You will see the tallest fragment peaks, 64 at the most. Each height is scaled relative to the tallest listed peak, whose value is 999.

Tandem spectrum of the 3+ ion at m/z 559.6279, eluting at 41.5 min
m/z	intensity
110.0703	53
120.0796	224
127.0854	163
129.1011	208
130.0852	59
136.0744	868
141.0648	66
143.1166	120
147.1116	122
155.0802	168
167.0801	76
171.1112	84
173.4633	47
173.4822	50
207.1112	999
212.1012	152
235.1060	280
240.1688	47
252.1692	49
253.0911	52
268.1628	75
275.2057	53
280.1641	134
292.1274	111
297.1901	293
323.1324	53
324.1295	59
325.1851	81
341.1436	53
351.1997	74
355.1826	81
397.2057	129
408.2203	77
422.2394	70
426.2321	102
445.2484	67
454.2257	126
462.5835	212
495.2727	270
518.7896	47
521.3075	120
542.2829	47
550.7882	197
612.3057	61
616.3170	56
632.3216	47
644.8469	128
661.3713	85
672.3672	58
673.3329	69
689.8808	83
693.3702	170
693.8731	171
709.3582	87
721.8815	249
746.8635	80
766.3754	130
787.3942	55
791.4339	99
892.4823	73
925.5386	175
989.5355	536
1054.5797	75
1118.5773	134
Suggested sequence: AYGPGIEPTGNVVM(+15.99)KK - 0.99
Modifications: oxidation on M14; Calculated monoisotopic mass: 1675.8603 Da; Precursor error: +0.9 ppm; Cleavages seen: 11 of 15; Protein: Filamin-A-like isoform X2 (ROHU_022969, A0A498MUQ8); Residues: 260-275; Order not shown by the fragments: A1-Y2, G5-I6, G10-V12
Marked peaks: 127.0854: GP-CO internal, 129.1011: y1-H2O, 130.0852: y1-NH3, 136.0744: imm. Y, 143.1166: GI-CO internal, 147.1116: y1, 155.0802: GP internal, 171.1112: GI internal, 207.1112: a2, 212.1012: GPG internal, 235.1060: b2, 268.1628: PGI internal, 275.2057: y2, 292.1274: b3, 325.1851: GPGI internal, 397.2057: PGIE internal, 422.2394: y3, 462.5835: y13+++, 495.2727: y9++, 521.3075: y4, 550.7882: y10-H2O++, 644.8469: y12++, 661.3713: y13-CH4SO++, 689.8808: y14-CH4SO++, 693.3702: y13++, 693.8731: y13++ isotope, 721.8815: y14++, 791.4339: y7, 892.4823: y8, 925.5386: y9-CH4SO, 989.5355: y9, 1054.5797: y10-CH4SO, 1118.5773: y10

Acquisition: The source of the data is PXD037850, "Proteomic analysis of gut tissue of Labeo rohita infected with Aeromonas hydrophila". Source species: Labeo rohita. Sample conditions: material: intestine tissue; treatment: vehicle (PBS injection); time: 48 hours post infection. Proteins were subjected to digestion with trypsin. Instrument and fragmentation method: Orbitrap Fusion, HCD.